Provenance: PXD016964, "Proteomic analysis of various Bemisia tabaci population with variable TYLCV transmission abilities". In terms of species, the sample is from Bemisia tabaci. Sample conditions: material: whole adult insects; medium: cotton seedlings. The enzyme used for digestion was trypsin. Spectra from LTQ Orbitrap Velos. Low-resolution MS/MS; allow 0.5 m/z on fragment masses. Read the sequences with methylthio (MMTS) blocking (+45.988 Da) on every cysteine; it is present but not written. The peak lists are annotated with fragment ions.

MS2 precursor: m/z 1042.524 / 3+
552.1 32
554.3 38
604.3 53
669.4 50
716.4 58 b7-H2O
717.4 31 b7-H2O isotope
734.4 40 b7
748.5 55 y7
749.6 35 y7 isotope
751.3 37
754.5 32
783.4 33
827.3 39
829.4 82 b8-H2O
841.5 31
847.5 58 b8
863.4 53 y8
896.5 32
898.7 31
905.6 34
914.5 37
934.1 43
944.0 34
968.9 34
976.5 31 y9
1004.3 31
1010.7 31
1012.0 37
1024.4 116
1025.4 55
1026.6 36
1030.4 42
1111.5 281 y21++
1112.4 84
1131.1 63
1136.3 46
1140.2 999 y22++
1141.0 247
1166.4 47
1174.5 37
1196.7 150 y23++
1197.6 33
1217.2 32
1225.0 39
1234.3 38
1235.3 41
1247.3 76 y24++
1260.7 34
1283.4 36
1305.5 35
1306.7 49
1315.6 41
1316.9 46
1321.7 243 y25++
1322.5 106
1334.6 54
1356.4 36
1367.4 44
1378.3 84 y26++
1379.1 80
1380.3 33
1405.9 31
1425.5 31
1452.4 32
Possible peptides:
- LSGIICTIGPASVAPETLVQMIDTGMNVAR with a sodium ion in place of a proton (+21.982 Da); the site is not settled - low
Precursor neutral mass: 3124.550 Da